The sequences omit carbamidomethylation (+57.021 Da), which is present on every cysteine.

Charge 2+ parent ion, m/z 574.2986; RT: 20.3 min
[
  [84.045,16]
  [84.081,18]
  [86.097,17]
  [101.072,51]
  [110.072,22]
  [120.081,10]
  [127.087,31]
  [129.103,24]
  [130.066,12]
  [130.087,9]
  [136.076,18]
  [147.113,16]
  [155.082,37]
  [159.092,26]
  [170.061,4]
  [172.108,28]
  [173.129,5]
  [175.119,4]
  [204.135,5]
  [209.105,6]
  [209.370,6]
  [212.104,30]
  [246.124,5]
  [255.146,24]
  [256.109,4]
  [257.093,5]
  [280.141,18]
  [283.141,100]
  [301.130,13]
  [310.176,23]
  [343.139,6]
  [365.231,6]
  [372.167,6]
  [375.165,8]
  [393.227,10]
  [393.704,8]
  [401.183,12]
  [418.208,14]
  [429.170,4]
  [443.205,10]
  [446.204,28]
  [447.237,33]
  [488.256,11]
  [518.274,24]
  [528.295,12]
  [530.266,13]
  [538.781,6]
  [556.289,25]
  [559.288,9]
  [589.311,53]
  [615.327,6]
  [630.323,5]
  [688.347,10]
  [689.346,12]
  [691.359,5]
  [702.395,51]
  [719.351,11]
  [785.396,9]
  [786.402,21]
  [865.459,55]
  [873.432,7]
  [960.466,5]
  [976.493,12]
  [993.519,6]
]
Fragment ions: {"immonium Q-NH3": 84.045, "immonium K-NH3": 84.081, "immonium L/I": 86.097, "immonium Q": 101.072, "immonium H": 110.072, "a2+": 127.087, "y1-H2O+": 129.103, "y1-NH3+": 130.087, "immonium Y": 136.076, "y1+": 147.113, "b2+": 155.082, "int. AH": 209.105, "a3+": 255.146, "int. AAH": 280.141, "b3+": 283.141, "int. HY": 301.130, "y2+": 310.176, "int. AHY": 372.167, "int. LAAH": 393.227, "a4+": 418.208, "int. AAHY": 443.205, "b4+": 446.204, "y3+": 447.237, "y4+": 518.274, "b5+": 559.288, "y5+": 589.311, "b6+": 630.323, "y6+": 702.395, "y7+": 865.459, "y8-NH3+": 976.493, "y8+": 993.519}
Assignment: (+26.02)-AGQYLAAHYK (favoured)
Precursor neutral mass: 1146.583 Da

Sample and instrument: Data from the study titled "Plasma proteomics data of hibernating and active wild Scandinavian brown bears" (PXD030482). Sample origin: Ursus arctos arctos. Plasma proteomics of wild subadult Scandinavian brown bears sampled during hibernation (winter) and in the active state (summer). Paired winter and summer samples from the same bears allow identification of proteins linked to hibernation physiology. Sample details: material: blood plasma (EDTA); extract: 50K MWCO filter permeate. The peptides result from digestion with trypsin. The spectra come from Q Exactive HF, and fragmentation was by HCD.